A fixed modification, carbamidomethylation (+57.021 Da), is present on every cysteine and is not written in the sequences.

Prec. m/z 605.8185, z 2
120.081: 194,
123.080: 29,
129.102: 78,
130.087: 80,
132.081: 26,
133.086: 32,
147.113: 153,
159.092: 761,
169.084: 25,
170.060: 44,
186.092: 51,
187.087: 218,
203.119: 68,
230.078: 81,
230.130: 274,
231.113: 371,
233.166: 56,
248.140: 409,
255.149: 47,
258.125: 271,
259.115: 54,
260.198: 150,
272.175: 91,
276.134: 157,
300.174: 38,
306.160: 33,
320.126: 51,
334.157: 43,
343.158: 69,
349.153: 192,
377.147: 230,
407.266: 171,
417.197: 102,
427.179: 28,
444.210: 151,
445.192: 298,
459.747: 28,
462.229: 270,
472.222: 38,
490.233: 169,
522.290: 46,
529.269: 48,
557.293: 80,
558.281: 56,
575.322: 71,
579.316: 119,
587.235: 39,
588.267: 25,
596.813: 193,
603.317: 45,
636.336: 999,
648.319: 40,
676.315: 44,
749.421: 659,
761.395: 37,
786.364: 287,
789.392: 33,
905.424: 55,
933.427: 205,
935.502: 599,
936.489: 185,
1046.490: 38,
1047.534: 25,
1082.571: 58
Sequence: QFWLGGDFIK - almost certain
Modified residues: none
Precursor mass error: +3.5 ppm
Matched intensity: 68%
Bond coverage: 9 of 9
Precursor neutral mass: 1209.622 Da
Cleavage: one end was not made by the enzyme
Residues whose order the peaks leave open: none
What each peak is:
y1: 147.113
y2: 260.198
y3: 407.266
y4: 522.290
y5: 579.316
y6: 636.336
y7: 749.421
y8: 935.502
y9: 1082.571
b2: 276.134
y1-H2O: 129.102
y1-NH3: 130.087
b2-H2O: 258.125
b3-NH3: 445.192
b4-H2O: 557.293
b7-H2O: 786.364
b8-H2O: 933.427
a2: 248.140
p-H2O 2+: 596.813
internal GGD: 230.078
internal WL-CO: 272.175
internal WL: 300.174
internal FW-CO: 306.160
internal GDF: 320.126
internal FW: 334.157
internal GGDF: 377.147
imm. F: 120.081
imm. W: 159.092

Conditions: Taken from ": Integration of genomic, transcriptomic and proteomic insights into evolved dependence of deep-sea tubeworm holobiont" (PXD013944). Experimental condition: organism: Paraescarpia echinospica with endosymbiont; material: trophosome; setting: deep-sea cold seep. The protease used was trypsin. Spectra were acquired on LTQ Orbitrap.